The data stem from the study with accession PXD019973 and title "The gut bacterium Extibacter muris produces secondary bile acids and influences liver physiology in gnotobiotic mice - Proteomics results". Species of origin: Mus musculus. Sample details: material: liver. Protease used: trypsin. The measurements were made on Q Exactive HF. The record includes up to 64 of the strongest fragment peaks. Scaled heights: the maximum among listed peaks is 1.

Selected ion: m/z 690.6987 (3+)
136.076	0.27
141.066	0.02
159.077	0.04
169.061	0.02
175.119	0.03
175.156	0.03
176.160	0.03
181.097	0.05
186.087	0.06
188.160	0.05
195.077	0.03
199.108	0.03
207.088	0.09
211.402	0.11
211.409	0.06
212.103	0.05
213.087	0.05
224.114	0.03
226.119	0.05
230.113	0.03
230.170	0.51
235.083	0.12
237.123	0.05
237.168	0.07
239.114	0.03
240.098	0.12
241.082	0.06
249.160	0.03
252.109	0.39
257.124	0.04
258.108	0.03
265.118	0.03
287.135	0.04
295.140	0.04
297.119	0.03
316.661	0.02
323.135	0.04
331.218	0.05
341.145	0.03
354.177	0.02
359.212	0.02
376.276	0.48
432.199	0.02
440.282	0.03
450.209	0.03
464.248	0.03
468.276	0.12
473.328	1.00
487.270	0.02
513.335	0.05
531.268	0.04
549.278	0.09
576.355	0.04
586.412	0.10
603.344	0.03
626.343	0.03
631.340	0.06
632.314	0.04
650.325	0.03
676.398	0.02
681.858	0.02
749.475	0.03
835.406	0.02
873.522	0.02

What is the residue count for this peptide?
Residue count: 16.

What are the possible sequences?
{"HNPTVTGQQEQTYLPK(+229.16)": 0.99}

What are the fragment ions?
- y2, 473.328
- intact tag, 230.170
- y1, 376.276
- b2, 252.109
- Y immonium, 136.076
- internal-QE-H2O, 240.098
- b2-NH3, 235.083
- y3, 586.412
- b5, 549.278
- y2++, 237.168
- internal-GQ, 186.087
- internal-TY-CO, 237.123
- internal-NP, 212.103
- internal-PT-H2O, 181.097
- b6-H2O, 632.314
- internal-TG, 159.077
- internal-TGQ, 287.135
- b5-H2O, 531.268
- internal-QQ, 257.124
- b4, 450.209
- internal-QE, 258.108
- internal-PT, 199.108
- b6, 650.325
- internal-TY, 265.118
- internal-QT, 230.113
- y4, 749.475
- a2, 224.114
- b4-H2O, 432.199
- b7++, 354.177
- b8, 835.406
- internal-TG-H2O, 141.066
- b6-H2O++, 316.661

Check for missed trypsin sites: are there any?
It has none.

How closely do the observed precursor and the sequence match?
The m/z calculates to 690.6988, so the error is -0.1 ppm.

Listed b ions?
b2, b4, b5, b6, b7 and b8.